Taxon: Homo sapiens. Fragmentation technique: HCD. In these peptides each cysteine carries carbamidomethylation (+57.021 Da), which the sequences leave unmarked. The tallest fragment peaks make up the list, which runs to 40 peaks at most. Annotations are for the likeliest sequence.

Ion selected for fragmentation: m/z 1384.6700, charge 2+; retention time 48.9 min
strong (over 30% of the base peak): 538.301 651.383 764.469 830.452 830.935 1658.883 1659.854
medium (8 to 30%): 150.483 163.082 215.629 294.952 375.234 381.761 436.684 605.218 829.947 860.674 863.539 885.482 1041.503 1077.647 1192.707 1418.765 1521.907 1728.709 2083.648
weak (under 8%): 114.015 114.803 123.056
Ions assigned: 375.234 y(3) +LSR | 538.301 y(4) +Y | 651.383 y(5) +I | 764.469 y(6) +I | 863.539 y(7) +V | 1658.883 y(15) | 829.947 y(15)++ | 830.452 y(15)++ iso1
Peptide call: CYTVDNEVQPSGPEDNVVIIYLSR with an M+1 precursor
Chance of being right: 75%
Next best: CYTVDNEVQPSGPEDN(+0.98)VVIIYLSR [15%]
From protein: Immunoglobulin superfamily containing leucine-rich repeat protein (ISLR, O14498)
Residues: 369-392